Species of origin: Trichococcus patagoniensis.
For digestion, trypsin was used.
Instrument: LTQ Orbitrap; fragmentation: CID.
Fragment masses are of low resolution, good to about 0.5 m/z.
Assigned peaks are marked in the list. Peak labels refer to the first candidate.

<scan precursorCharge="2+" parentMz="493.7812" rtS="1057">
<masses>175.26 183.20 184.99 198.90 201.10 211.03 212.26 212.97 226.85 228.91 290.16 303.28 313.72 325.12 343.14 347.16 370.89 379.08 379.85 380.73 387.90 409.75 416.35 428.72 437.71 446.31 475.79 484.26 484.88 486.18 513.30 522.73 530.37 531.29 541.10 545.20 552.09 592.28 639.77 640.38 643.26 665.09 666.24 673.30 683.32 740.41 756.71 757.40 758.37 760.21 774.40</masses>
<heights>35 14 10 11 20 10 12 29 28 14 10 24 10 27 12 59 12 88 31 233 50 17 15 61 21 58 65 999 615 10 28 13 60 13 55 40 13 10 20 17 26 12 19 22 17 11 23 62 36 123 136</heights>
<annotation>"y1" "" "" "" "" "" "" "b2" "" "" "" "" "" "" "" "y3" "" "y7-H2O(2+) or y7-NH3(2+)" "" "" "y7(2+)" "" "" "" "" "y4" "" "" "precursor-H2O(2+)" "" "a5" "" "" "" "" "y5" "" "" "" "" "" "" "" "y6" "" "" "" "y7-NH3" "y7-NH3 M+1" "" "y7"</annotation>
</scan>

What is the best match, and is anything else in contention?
{"LVTQVVGDR": "90%"}

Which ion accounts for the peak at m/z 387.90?
The peak at m/z 387.90 is the ion y7(2+), which here means the last 7 residues (TQVVGDR), charge 2+.

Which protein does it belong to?
Pyruvate-ferredoxin/flavodoxin oxidoreductase (C8U37_108128, A0A2T5IL92), residues 823 to 831.

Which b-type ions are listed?
b2.